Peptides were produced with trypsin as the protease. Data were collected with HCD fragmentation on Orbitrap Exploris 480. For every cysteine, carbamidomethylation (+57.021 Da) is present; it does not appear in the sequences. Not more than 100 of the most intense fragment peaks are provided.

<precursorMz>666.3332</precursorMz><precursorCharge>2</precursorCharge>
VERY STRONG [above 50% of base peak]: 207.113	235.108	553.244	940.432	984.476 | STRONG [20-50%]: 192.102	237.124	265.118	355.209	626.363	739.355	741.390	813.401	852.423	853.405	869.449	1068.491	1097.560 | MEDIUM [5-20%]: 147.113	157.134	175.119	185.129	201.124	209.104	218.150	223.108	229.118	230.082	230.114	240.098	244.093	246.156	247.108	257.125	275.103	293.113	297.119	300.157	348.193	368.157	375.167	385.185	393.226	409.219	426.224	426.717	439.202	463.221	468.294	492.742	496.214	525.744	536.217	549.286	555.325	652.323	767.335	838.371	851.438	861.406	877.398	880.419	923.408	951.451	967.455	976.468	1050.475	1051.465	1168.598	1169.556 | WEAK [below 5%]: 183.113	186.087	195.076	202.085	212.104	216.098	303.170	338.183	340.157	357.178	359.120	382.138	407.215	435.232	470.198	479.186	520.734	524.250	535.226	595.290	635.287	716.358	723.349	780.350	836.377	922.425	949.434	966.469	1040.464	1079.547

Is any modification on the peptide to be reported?
None to report.

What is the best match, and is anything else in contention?
1) YALDQDASLHAK	99%

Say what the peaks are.
y1 (147.113); internal AL-CO (157.134); internal AL (185.129); y2-NH3 (201.124); a2 (207.113); internal HA (209.104); internal DQ-CO (216.098); y2 (218.150); internal LD (229.118); b2 (235.108); internal DQ (244.093); internal ALD (300.157); y3-NH3 (338.183); b3 (348.193); y3 (355.209); internal LDQ (357.178); internal DQD (359.120); internal ASLH (409.219); y8-H2O^2+ (426.224); y8-NH3^2+ (426.717); y8^2+ (435.232); b4 (463.221); y4 (468.294); y9^2+ (492.742); y10^2+ (549.286); y5 (555.325); y6 (626.363); y7 (741.390); y8-H2O (851.438); y8-NH3 (852.423); y8 (869.449); y9-H2O (966.469); y9-NH3 (967.455); y9 (984.476); y10-H2O (1079.547); y10 (1097.560); y11 (1168.598)
Probable second peptide in the scan: YTQSNSVCFAR [z=2] - y1 (175.119); y2 (246.156); b2 (265.118); y3 (393.226); y5 (652.323); y6 (739.355); b7 (780.350); y7 (853.405); y8 (940.432); y9 (1068.491)